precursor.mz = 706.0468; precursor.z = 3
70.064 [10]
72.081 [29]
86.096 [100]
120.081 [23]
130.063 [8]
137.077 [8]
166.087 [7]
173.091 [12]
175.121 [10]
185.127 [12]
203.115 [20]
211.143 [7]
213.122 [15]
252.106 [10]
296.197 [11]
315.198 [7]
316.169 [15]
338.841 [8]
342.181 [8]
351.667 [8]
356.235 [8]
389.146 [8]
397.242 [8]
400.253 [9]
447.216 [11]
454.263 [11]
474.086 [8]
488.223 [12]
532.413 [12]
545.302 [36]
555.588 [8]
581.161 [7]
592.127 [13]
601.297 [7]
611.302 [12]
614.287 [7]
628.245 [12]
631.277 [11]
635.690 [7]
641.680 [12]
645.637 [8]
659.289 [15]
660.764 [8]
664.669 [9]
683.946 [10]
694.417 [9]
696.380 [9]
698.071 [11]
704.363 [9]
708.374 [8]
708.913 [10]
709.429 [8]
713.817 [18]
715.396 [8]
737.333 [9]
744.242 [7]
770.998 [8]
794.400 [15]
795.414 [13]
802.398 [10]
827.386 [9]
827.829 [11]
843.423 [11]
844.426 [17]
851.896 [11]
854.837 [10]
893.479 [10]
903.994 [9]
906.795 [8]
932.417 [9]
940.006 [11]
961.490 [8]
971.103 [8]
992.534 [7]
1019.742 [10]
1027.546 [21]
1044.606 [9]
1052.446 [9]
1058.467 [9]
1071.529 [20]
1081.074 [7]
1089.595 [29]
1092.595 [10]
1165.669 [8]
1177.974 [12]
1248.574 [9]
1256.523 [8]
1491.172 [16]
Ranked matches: {"MALLEADVALPVVTEFIER": "very likely"}
Mods: none
Theoretical neutral mass: 2115.1286 Da
Error: -4.7 ppm
Bonds covered: 7 of 18
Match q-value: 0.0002
From protein: Signal recognition particle protein (ffh, G4T224)
Protein positions: 36-54
Measured neutral mass: 2115.119 Da
Residues the ladder does not order: M1-L3, L4-V8, A9-L10, T14-E18
Peaks accounted for: 86.10 is imm(L/I), 545.30 is y(9) 2+, 72.08 is imm(V), 1089.60 is y(9), 120.08 is imm(F), 1027.55 is b(10), 794.40 is y(6), 316.17 is b(3), 843.42 is b(8), 296.20 is PVV internal, 893.48 is y(7), 70.06 is imm(P), 175.12 is y(1), 397.24 is PVVT internal, 992.53 is y(8)

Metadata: This sample is of Methylotuvimicrobium alcaliphilum 20Z origin. Conditions of this sample: material: cells; medium: Pi medium with methane. Protease: trypsin. The spectra were recorded on 6550 iFunnel Q-TOF LC/MS.